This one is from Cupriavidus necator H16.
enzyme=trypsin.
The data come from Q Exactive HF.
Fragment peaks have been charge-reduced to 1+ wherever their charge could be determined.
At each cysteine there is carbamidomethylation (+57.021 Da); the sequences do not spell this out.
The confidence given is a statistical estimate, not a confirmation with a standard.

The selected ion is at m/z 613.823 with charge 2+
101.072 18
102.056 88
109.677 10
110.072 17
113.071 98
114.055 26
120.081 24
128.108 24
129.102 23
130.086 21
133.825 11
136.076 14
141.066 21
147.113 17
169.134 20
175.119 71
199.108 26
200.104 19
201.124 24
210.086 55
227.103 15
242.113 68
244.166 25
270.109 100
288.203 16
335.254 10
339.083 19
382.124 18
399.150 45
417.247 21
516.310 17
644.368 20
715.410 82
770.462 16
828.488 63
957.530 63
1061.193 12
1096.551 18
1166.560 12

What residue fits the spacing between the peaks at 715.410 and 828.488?
Gap: 113.078 | Match: leucine or isoleucine (L/I) | Residue mass: 113.084

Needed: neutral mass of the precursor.
1225.631 Da [(m/z − 1.00728) × 2].

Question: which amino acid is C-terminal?
Arginine (R)

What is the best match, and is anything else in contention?
[Delta:H(2)C(2)]-NEELAQVLER
Reliability: very likely

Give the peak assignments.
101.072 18 imm Q
102.056 88 imm E
109.677 10 ?
110.072 17 ?
113.071 98 a1
114.055 26 ?
120.081 24 ?
128.108 24 ?
129.102 23 ?
130.086 21 ?
133.825 11 ?
136.076 14 ?
141.066 21 b1
147.113 17 ?
169.134 20 ?
175.119 71 y1
199.108 26 ?
200.104 19 int(AQ)
201.124 24 ?
210.086 55 ?
227.103 15 ?
242.113 68 a2
244.166 25 ?
270.109 100 b2
288.203 16 ?
335.254 10 ?
339.083 19 ?
382.124 18 b3-17
399.150 45 b3
417.247 21 y3
516.310 17 y4
644.368 20 y5
715.410 82 y6
770.462 16 ?
828.488 63 y7
957.530 63 y8
1061.193 12 ?
1096.551 18 ?
1166.560 12 ?

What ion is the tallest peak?
m/z 270.109 = b2; the first 2 residues (NE), charge 1+.